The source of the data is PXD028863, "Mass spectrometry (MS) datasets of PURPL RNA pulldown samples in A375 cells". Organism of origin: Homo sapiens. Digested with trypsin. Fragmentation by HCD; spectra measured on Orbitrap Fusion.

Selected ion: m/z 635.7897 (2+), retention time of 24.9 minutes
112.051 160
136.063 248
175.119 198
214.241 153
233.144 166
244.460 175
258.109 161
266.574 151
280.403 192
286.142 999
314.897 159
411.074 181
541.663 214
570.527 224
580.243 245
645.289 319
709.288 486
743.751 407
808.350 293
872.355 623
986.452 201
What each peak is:
175.119,y1
580.243,y4
709.288,y5
872.355,y6
286.142,b3
645.289,y5-CH4SO
808.350,y6-CH4SO
Best hit: LGDLYEEEM[+15.9949]R
Confidence: 0.99
PTMs: oxidation on M9 | Chemical formula: C53H83N13O21S | Calculated mass: 1269.5547 Da | Precursor mass error: +8.0 ppm | Bonds covered: 5 of 9 | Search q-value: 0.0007 | Protein: Vimentin (VIM, P08670) | Protein positions: 146-155 | Measured neutral mass: 1269.565 Da